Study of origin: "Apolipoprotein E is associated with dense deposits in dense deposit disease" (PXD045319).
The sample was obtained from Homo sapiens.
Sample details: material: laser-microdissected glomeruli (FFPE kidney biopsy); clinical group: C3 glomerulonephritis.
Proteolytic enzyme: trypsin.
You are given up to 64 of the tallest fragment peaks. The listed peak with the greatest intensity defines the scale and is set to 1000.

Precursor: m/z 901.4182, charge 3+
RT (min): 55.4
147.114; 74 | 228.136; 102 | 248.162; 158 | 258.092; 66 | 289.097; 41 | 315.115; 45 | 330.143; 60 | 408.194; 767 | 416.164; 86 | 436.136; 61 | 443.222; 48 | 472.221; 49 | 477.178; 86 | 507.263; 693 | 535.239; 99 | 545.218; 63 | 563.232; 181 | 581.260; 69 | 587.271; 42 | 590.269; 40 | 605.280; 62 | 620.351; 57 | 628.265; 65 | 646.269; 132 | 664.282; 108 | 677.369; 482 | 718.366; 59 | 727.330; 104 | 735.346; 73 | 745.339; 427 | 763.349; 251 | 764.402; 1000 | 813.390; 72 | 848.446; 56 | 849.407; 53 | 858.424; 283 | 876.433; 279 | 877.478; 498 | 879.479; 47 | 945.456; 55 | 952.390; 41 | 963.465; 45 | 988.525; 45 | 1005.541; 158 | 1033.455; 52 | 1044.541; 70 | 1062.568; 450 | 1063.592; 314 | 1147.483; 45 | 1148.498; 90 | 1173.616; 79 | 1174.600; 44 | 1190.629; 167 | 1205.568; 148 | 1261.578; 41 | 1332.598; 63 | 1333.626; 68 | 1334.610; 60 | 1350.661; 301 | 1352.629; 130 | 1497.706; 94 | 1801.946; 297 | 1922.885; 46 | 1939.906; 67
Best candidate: TGPC(+57.02)FTVISNQM(+15.99)C(+57.02)QGQLSGIVC(+57.02)TK - almost certain, 99%
Modified residues: carbamidomethylation on C4, oxidation on M12, carbamidomethylation on C13 and carbamidomethylation on C22
Monoisotopic mass: 2701.2332 Da
Precursor error: -0.2 ppm
Matched intensity: 79%
Bond coverage: 19 of 23
From protein: Fibrillin-1 (FBN1, P35555)
Organism: Homo sapiens
Measured neutral mass: 2701.233 Da
Assigned peaks: 147.114 (y1+), 248.162 (y2+), 408.194 (y3+), 507.263 (y4+), 620.351 (y5+), 677.369 (y6+), 764.402 (y7+), 877.478 (y8+), 1005.541 (y9+), 1062.568 (y10+), 1190.629 (y11+), 1350.661 (y12+), 1497.706 (y13+), 1939.906 (y17+), 416.164 (b4+), 563.232 (b5+), 664.282 (b6+), 763.349 (b7+), 876.433 (b8+), 963.465 (b9+), 1205.568 (b11+), 988.525 (y9-NH3+), 1333.626 (y12-NH3+), 1922.885 (y17-NH3+), 545.218 (b5-H2O+), 646.269 (b6-H2O+), 745.339 (b7-H2O+), 858.424 (b8-H2O+), 945.456 (b9-H2O+), 228.136 (a3+), 535.239 (a5+), 258.092 (int PC(+57.02)), 289.097 (int C(+57.02)Q), 315.115 (int GPC(+57.02)), 330.143 (int SNQ), 436.136 (int QM(+15.99)C(+57.02)), 477.178 (int SNQM(+15.99)), 605.280 (int PC(+57.02)FTV), 718.366 (int PC(+57.02)FTVI)